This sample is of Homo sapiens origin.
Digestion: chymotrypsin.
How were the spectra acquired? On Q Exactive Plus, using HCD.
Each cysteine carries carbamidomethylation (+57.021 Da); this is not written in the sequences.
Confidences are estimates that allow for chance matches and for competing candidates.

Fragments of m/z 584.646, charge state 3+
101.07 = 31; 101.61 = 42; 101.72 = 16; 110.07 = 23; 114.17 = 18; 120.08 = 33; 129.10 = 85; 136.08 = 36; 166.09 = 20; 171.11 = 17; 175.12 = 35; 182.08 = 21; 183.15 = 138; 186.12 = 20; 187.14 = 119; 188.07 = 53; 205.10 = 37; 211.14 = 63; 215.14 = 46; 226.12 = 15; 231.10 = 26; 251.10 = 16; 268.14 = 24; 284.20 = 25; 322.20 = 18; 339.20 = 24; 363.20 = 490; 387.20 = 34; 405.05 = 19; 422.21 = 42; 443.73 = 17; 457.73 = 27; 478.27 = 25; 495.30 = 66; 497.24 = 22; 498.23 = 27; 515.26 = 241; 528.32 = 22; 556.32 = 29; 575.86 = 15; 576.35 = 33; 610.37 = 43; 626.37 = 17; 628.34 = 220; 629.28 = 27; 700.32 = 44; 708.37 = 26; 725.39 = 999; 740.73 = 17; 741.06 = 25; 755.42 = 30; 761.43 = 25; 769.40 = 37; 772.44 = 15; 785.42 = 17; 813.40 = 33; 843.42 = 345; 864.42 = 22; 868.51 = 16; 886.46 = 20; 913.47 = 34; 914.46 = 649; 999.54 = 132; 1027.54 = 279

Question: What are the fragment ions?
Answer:
- 101.07: imm Q
- 183.15: LP-CO internal
- 187.14: a2
- 211.14: LP internal
- 215.14: b2
- 231.10: y2
- 339.20: PLQ internal
- 363.20: y6^2
- 387.20: y3
- 422.21: b7^2
- 457.73: b8^2
- 495.30: PLQR internal
- 497.24: y4-H2O
- 498.23: y4-NH3
- 515.26: y4
- 628.34: y5
- 708.37: y6-NH3
- 725.39: y6
- 769.40: y13^2
- 843.42: b7
- 886.46: a8
- 914.46: b8
- 999.54: a9
- 1027.54: b9

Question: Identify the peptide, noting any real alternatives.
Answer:
  TLIRDEDALPLQRPD - near certain, 99%